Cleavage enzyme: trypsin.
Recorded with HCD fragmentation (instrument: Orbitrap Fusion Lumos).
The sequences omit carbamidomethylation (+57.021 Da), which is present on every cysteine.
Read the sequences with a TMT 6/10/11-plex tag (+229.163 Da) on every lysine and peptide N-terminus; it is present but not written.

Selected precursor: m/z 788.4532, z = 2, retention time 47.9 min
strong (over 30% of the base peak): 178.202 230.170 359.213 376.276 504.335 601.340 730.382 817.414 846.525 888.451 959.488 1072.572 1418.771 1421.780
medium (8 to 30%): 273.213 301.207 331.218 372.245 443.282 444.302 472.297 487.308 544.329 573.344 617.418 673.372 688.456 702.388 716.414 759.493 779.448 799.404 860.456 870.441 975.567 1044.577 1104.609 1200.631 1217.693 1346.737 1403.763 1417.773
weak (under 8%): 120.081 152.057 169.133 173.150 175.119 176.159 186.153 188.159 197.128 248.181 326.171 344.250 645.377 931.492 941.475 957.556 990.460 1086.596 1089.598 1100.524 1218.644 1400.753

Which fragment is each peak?
376.276  y1 +K
504.335  y2 +Q
617.418  y3 +I
688.456  y4 +A
759.493  y5 +A
846.525  y6 +S
975.567  y7 +E
1104.609  y8 +E
1217.693  y9 +L
359.213  b1 +E
472.297  b2 +L
601.340  b3 +E
730.382  b4 +E
817.414  b5 +S
888.451  b6 +A
959.488  b7 +A
1072.572  b8 +I
1200.631  b9 +Q
487.308  y2-NH3
957.556  y7-H2O
1086.596  y8-H2O
799.404  b5-H2O
870.441  b6-H2O
941.475  b7-H2O
331.218  a1
444.302  a2
573.344  a3
702.388  a4
860.456  a6
931.492  a7
1044.577  a8
779.448  precursor-H2O^2
230.170  tag ion

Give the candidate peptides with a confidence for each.
ELEESAAIQK, 0.99

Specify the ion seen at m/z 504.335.
The m/z 504.335 peak is y2, meaning the last 2 residues (QK), charge 1+.

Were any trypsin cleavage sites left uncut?
None were missed.